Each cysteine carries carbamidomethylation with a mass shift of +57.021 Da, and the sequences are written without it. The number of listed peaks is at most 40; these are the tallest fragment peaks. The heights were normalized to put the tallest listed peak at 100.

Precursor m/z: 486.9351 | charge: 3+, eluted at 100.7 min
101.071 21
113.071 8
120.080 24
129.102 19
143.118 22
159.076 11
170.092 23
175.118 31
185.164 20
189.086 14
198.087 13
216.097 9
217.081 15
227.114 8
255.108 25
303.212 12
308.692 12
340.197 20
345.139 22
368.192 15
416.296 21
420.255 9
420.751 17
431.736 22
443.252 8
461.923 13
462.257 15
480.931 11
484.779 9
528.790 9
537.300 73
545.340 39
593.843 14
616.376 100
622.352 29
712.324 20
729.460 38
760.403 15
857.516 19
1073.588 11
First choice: GGTGISEQIAELKR
Est. probability: 0.99
PTMs: none
Molecular formula: C61H107N19O22
Precursor mass error: -0.2 ppm
Bonds covered: 10 of 13
Source protein: Probable ATP-dependent RNA helicase DDX46 (DDX46, Q7L014)
Position in protein: 481-494
Species: Homo sapiens
Residues the ladder does not order: G1-T3, S6-E7
Peak annotations: 101.071 [imm Q] | 159.076 [internal GT] | 175.118 [y(1)] | 189.086 [internal SE-CO] | 198.087 [b(3)-H2O] | 216.097 [b(3)] | 217.081 [internal SE] | 255.108 [b(4)-H2O] | 303.212 [y(2)] | 308.692 [y(5)²⁺] | 345.139 [internal SEQ] | 368.192 [b(5)-H2O] | 416.296 [y(3)] | 420.255 [y(7)-H2O²⁺] | 420.751 [y(7)-NH3²⁺] | 480.931 [prec-H2O³⁺] | 484.779 [y(8)-H2O²⁺] | 528.790 [y(9)-NH3²⁺] | 537.300 [y(9)²⁺] | 545.340 [y(4)] | 593.843 [y(10)²⁺] | 616.376 [y(5)] | 622.352 [y(11)²⁺] | 712.324 [b(8)-H2O] | 729.460 [y(6)] | 857.516 [y(7)] | 1073.588 [y(9)]

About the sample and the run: Species of origin: Homo sapiens. Sample details: strain: K562; treatment: none (nuclear proteome); extract: nuclear extract, FASP digest; method: label-free, UPS2 spike-in. MS2 fragmentation method: HCD.